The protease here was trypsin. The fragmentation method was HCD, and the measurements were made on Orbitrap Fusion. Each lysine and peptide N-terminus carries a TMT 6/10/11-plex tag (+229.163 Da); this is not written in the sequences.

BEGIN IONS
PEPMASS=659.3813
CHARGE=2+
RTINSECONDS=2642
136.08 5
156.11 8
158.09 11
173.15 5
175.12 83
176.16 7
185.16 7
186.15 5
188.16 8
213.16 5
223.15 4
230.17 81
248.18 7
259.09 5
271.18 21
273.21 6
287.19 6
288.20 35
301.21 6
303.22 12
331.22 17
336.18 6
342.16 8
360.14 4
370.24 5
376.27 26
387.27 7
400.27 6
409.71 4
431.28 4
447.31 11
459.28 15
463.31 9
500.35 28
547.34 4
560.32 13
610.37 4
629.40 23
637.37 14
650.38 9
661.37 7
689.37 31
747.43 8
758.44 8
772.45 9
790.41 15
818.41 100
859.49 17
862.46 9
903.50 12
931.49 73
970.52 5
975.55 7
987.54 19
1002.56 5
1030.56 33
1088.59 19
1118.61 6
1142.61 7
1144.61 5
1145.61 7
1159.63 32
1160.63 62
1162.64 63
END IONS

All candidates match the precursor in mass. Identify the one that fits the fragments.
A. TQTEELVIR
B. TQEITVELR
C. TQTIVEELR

(A)

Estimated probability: 99%
Fragment assignments: {"y1": 175.12, "y2": 288.20, "y3": 387.27, "y4": 500.35, "y5": 629.40, "y6": 758.44, "y7": 859.49, "y8": 987.54, "b1": 331.22, "b2": 459.28, "b3": 560.32, "b4": 689.37, "b5": 818.41, "b6": 931.49, "b7": 1030.56, "y1-NH3": 158.09, "y2-NH3": 271.18, "y3-NH3": 370.24, "y8-NH3": 970.52, "a1": 303.22, "a2": 431.28, "a4": 661.37, "a5": 790.41, "a6": 903.50, "a7": 1002.56, "p-H2O++": 650.38, "internal-LV-CO": 185.16, "internal-LV": 213.16, "internal-EE": 259.09, "internal-TEE": 360.14, "cleaved tag": 230.17}